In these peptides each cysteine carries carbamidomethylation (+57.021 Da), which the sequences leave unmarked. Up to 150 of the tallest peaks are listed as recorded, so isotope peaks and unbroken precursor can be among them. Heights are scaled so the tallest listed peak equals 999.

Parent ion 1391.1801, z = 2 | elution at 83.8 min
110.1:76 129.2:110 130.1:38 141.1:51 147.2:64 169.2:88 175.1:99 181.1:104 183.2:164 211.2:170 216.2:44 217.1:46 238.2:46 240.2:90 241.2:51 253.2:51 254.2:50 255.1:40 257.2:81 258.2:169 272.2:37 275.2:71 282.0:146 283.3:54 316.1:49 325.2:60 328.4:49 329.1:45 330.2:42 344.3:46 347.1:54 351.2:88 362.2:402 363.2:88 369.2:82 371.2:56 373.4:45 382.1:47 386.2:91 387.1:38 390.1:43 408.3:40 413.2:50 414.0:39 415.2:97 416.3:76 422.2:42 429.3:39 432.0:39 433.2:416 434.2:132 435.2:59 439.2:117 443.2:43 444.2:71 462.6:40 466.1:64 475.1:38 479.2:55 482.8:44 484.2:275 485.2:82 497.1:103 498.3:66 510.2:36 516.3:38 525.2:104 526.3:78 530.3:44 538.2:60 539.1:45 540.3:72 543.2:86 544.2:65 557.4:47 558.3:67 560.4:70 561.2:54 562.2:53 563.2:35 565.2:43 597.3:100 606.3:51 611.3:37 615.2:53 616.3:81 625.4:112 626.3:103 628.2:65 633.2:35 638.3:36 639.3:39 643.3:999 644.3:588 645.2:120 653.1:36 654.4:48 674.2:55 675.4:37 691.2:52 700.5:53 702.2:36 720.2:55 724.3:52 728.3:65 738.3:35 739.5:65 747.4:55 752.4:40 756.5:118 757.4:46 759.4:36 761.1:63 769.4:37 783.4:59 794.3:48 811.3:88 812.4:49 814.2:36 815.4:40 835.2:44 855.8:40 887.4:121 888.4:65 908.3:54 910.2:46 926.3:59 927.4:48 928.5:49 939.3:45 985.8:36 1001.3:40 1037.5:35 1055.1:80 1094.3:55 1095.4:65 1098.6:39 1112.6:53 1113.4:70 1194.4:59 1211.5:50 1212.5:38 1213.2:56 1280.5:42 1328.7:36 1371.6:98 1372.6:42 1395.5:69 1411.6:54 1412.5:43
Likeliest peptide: ECGLTLHDGEVSLPAAEDMLPIASQK [very high, 99%]
Modified residues: only the fixed ones
Error: +3.4 ppm
Bonds covered: 11 of 25
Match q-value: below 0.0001
Assignments: 275.2 [y2+], 362.2 [y3+], 433.2 [y4+], 643.3 [y6+], 756.5 [y7+], 887.4 [y8+], 347.1 [b3+], 674.2 [b6+], 811.3 [b7+], 1211.5 [b11+], 1411.6 [b13+], 258.2 [y2-NH3+], 415.2 [y4-H2O+], 625.4 [y6-H2O+], 739.5 [y7-NH3+], 329.1 [b3-H2O+], 543.2 [b5-H2O+], 908.3 [b8-H2O+], 1280.5 [b12-H2O+], 783.4 [a7+], 110.1 [immonium H], 363.2 [y3+ isotope], 434.2 [y4+ isotope], 757.4 [y7+ isotope], 812.4 [b7+ isotope], 888.4 [y8+ isotope], 1212.5 [b11+ isotope], 1412.5 [b13+ isotope]

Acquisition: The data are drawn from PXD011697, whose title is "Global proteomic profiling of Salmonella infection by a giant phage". Taxonomy: Salmonella phage SPN3US. Conditions of this sample: material: cells; medium: M9CA medium with glucose. Proteins were proteolysed with trypsin. The instrument in this experiment was Orbitrap Fusion Lumos. MS2 resolution: low (0.5 m/z tolerance).